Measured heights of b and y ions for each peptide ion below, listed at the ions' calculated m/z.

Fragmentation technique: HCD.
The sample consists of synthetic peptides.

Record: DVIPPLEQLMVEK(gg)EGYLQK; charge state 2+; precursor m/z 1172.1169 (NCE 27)
(215.103,5) <b2>
(275.171,1) <y2>
(328.187,2) <b3>
(388.255,1) <y3>
(425.239,1) <b4>
(608.340,2) <y5>
(737.383,1) <y6>
(764.419,1) <b7>
(892.477,1) <b8>
(960.001,1) <y15²⁺>
(979.521,2) <y7>
(1008.527,100) <y16²⁺>
(1065.069,3) <y17²⁺>
(1108.563,3) <y8>
(1207.632,2) <y9>
(1338.672,2) <y10>
(1451.756,1) <y11>
(1579.815,1) <y12>
(1708.857,1) <y13>

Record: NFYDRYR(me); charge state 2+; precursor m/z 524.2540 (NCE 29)
(189.135,100) <y1>
(262.119,95) <b2>
(352.198,48) <y2>
(393.698,33) <y5²⁺>
(425.182,29) <b3>
(467.233,71) <y6²⁺>
(508.299,57) <y3>
(540.209,10) <b4>
(623.326,24) <y4>
(696.310,62) <b5>
(786.389,38) <y5>
(859.373,67) <b6>

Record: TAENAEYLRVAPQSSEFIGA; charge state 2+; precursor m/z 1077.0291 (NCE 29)
(173.092,4) <b2>
(260.160,5) <y3>
(302.135,3) <b3>
(407.229,4) <y4>
(416.178,3) <b4>
(487.215,7) <b5>
(536.271,2) <y5>
(616.257,2) <b6>
(710.336,2) <y7>
(722.365,4) <b13²⁺>
(765.881,4) <b14²⁺>
(779.321,2) <b7>
(809.397,4) <b15²⁺>
(873.918,11) <b16²⁺>
(892.405,3) <b8>
(935.447,27) <y9>
(947.453,13) <b17²⁺>
(1003.995,3) <b18²⁺>
(1006.484,3) <y10>
(1032.505,2) <b19²⁺>
(1048.506,9) <b9>
(1147.574,16) <b10>
(1218.611,100) <b11>
(1261.654,6) <y12>
(1374.738,3) <y13>
(1443.723,8) <b13>
(1530.755,4) <b14>
(1537.801,4) <y14>
(1746.829,4) <b16>

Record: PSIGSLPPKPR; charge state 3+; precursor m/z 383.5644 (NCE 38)
(175.119,18) <y1>
(185.092,18) <b2>
(249.163,10) <y4²⁺>
(272.172,30) <y2>
(297.690,23) <y5²⁺>
(355.198,5) <b4>
(400.267,9) <y3>
(442.230,5) <b5>
(497.319,100) <y4>
(594.372,67) <y5>
(707.456,4) <y6>
(794.488,4) <y7>
(851.510,26) <y8>

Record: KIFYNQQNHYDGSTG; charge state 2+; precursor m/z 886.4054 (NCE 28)
(177.087,13) <y2>
(242.186,23) <b2>
(264.119,4) <y3>
(321.140,1) <y4>
(389.255,21) <b3>
(436.167,6) <y5>
(552.318,16) <b4>
(587.294,37) <b9²⁺>
(599.231,19) <y6>
(666.361,6) <b5>
(668.825,28) <b10²⁺>
(692.282,2) <y12²⁺>
(726.339,100) <b11²⁺>
(736.290,27) <y7>
(754.849,38) <b12²⁺>
(765.816,11) <y13²⁺>
(794.420,11) <b6>
(798.365,56) <b13²⁺>
(822.358,11) <y14²⁺>
(848.889,27) <b14²⁺>
(850.333,25) <y8>
(922.478,12) <b7>
(978.391,12) <y9>
(1036.521,15) <b8>
(1106.450,9) <y10>
(1173.580,25) <b9>
(1220.493,24) <y11>
(1336.643,7) <b10>
(1383.556,15) <y12>
(1530.624,13) <y13>

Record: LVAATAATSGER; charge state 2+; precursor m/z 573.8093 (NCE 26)
(175.119,4) <y1>
(213.160,52) <b2>
(284.197,31) <b3>
(355.234,11) <b4>
(361.183,4) <y3>
(396.696,4) <y8²⁺>
(448.215,9) <y4>
(456.282,6) <b5>
(467.733,3) <y10²⁺>
(517.267,2) <y11²⁺>
(527.319,5) <b6>
(549.263,21) <y5>
(598.356,2) <b7>
(620.300,36) <y6>
(691.337,38) <y7>
(792.385,47) <y8>
(863.422,28) <y9>
(934.459,100) <y10>
(1033.527,3) <y11>

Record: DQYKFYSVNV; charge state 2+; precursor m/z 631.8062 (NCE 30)
(118.086,15) <y1>
(232.129,100) <y2>
(244.093,72) <b2>
(331.198,4) <y3>
(407.156,18) <b3>
(418.230,3) <y4>
(466.711,5) <b7²⁺>
(535.251,7) <b4>
(581.293,2) <y5>
(682.320,20) <b5>
(845.383,23) <b6>
(856.456,6) <y7>
(932.415,29) <b7>
(1019.520,13) <y8>
(1031.483,21) <b8>
(1145.526,6) <b9>

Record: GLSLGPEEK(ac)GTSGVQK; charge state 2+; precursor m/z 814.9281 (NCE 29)
(147.113,11) <y1>
(171.113,21) <b2>
(258.145,70) <b3>
(275.171,15) <y2>
(371.229,3) <b4>
(374.240,4) <y3>
(428.250,10) <b5>
(431.261,14) <y4>
(518.293,20) <y5>
(552.780,1) <y10²⁺>
(601.307,100) <y11²⁺>
(619.341,13) <y6>
(629.817,66) <y12²⁺>
(676.362,65) <y7>
(686.359,24) <y13²⁺>
(729.875,10) <y14²⁺>
(783.388,3) <b8>
(846.468,37) <y8>
(953.494,2) <b9>
(975.511,28) <y9>
(1104.553,13) <y10>
(1111.563,1) <b11>
(1201.606,80) <y11>
(1258.627,97) <y12>
(1371.711,8) <y13>
(1458.743,5) <y14>

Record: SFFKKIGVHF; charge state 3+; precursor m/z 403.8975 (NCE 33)
(166.086,56) <y1>
(235.108,21) <b2>
(303.145,100) <y2>
(350.711,5) <y6²⁺>
(382.176,2) <b3>
(402.214,6) <y3>
(414.758,27) <y7²⁺>
(459.235,49) <y4>
(488.292,36) <y8²⁺>
(522.803,3) <b9²⁺>
(561.827,6) <y9²⁺>
(572.319,38) <y5>
(700.414,63) <y6>
(828.509,14) <y7>
(975.577,2) <y8>

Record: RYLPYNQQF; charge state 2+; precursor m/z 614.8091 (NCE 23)
(166.086,8) <y1>
(265.658,2) <b4²⁺>
(294.145,14) <y2>
(320.172,3) <b2>
(347.190,2) <b5²⁺>
(404.211,9) <b6²⁺>
(422.203,4) <y3>
(433.256,100) <b3>
(468.240,23) <b7²⁺>
(530.309,3) <b4>
(532.270,21) <b8²⁺>
(536.246,4) <y4>
(693.372,29) <b5>
(796.362,50) <y6>
(807.415,27) <b6>
(909.446,2) <y7>
(935.473,39) <b7>
(1063.532,10) <b8>

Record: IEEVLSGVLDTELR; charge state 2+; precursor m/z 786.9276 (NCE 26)
(175.119,4) <y1>
(243.134,36) <b2>
(288.203,6) <y2>
(372.177,52) <b3>
(417.246,2) <y3>
(471.245,37) <b4>
(518.293,13) <y4>
(551.809,2) <y10²⁺>
(584.329,10) <b5>
(633.320,16) <y5>
(665.864,1) <y12²⁺>
(671.361,3) <b6>
(728.383,4) <b7>
(746.404,34) <y6>
(827.451,6) <b8>
(845.473,12) <y7>
(902.494,58) <y8>
(940.535,1) <b9>
(989.526,100) <y9>
(1055.562,3) <b10>
(1102.610,64) <y10>
(1201.679,18) <y11>
(1330.721,17) <y12>
(1459.764,2) <y13>

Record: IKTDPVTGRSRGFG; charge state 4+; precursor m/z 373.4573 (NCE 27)
(229.634,6) <b4²⁺>
(242.186,3) <b2>
(278.160,4) <b5²⁺>
(345.189,11) <y10³⁺>
(368.696,7) <y7²⁺>
(419.220,100) <y8²⁺>
(458.261,8) <b4>
(459.913,7) <y13³⁺>
(468.754,19) <y9²⁺>
(517.281,39) <y10²⁺>
(555.314,8) <b5>
(574.794,2) <y11²⁺>
(625.318,5) <y12²⁺>

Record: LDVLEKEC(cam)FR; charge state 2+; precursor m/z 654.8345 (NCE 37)
(175.119,20) <y1>
(229.118,64) <b2>
(322.187,6) <y2>
(328.187,38) <b3>
(370.181,11) <y5²⁺>
(434.703,6) <y6²⁺>
(441.271,2) <b4>
(482.218,26) <y3>
(491.245,16) <y7²⁺>
(540.779,9) <y8²⁺>
(598.292,7) <y9²⁺>
(611.261,45) <y4>
(739.356,76) <y5>
(868.398,100) <y6>
(981.482,70) <y7>
(1080.551,17) <y8>
(1195.578,11) <y9>

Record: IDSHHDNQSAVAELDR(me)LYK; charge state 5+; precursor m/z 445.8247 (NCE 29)
(147.113,18) <y1>
(229.118,10) <b2>
(297.192,4) <y4²⁺>
(310.176,10) <y2>
(354.706,2) <y5²⁺>
(410.173,17) <b7²⁺>
(411.248,26) <y6²⁺>
(474.202,41) <b8²⁺>
(475.769,29) <y7²⁺>
(511.287,100) <y8²⁺>
(517.718,35) <b9²⁺>
(553.237,15) <b10²⁺>
(560.822,44) <y9²⁺>
(590.268,2) <b5>
(593.377,12) <y4>
(596.340,8) <y10²⁺>
(639.856,2) <y11²⁺>
(705.295,2) <b6>
(708.404,16) <y5>
(819.338,6) <b7>
(821.488,26) <y6>
(950.531,14) <y7>
(1021.568,13) <y8>